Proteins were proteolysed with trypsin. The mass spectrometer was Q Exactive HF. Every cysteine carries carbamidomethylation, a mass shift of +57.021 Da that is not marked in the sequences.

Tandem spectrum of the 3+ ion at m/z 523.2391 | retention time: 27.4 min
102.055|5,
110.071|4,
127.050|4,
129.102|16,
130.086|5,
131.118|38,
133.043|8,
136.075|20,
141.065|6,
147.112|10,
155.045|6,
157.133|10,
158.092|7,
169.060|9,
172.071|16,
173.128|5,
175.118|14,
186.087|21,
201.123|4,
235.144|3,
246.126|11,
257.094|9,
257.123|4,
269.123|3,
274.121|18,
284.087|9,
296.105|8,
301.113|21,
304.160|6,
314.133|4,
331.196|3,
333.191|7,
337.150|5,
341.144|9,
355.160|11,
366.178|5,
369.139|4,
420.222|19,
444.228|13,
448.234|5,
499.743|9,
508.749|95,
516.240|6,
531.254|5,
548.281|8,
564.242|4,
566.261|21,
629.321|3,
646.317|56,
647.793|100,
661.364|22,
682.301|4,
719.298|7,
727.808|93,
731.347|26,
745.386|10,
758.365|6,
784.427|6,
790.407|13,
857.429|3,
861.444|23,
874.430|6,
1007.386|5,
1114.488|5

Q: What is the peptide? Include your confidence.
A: LCYDERPGECIR
Probability correct: 99%

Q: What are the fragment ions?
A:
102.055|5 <immonium E>,
110.071|4 <?>,
127.050|4 <?>,
129.102|16 <?>,
130.086|5 <?>,
131.118|38 <?>,
133.043|8 <immonium C(cam)>,
136.075|20 <immonium Y>,
141.065|6 <?>,
147.112|10 <?>,
155.045|6 <?>,
157.133|10 <?>,
158.092|7 <y(1)-NH3>,
169.060|9 <?>,
172.071|16 <?>,
173.128|5 <?>,
175.118|14 <y(1)>,
186.087|21 <?>,
201.123|4 <?>,
235.144|3 <?>,
246.126|11 <a(2)>,
257.094|9 <?>,
257.123|4 <?>,
269.123|3 <?>,
274.121|18 <b(2)>,
284.087|9 <?>,
296.105|8 <?>,
301.113|21 <?>,
304.160|6 <?>,
314.133|4 <?>,
331.196|3 <?>,
333.191|7 <?>,
337.150|5 <?>,
341.144|9 <?>,
355.160|11 <?>,
366.178|5 <y(6)++>,
369.139|4 <?>,
420.222|19 <?>,
444.228|13 <y(7)++>,
448.234|5 <y(3)>,
499.743|9 <y(8)-H2O++>,
508.749|95 <y(8)++>,
516.240|6 <?>,
531.254|5 <?>,
548.281|8 <?>,
564.242|4 <int(YDER)>,
566.261|21 <y(9)++>,
629.321|3 <?>,
646.317|56 <?>,
647.793|100 <y(10)++>,
661.364|22 <?>,
682.301|4 <?>,
719.298|7 <y(11)-NH3++>,
727.808|93 <y(11)++>,
731.347|26 <y(6)>,
745.386|10 <?>,
758.365|6 <?>,
784.427|6 <?>,
790.407|13 <?>,
857.429|3 <?>,
861.444|23 <?>,
874.430|6 <?>,
1007.386|5 <?>,
1114.488|5 <y(9)-NH3>
Probable second peptide in the scan: ANAELQSWK [z=2] - y(1) 147.112, b(2) 186.087, b(3) 257.123, y(2) 333.191, y(3) 420.222, y(4) 548.281, y(5) 661.364, y(6) 790.407, y(7) 861.444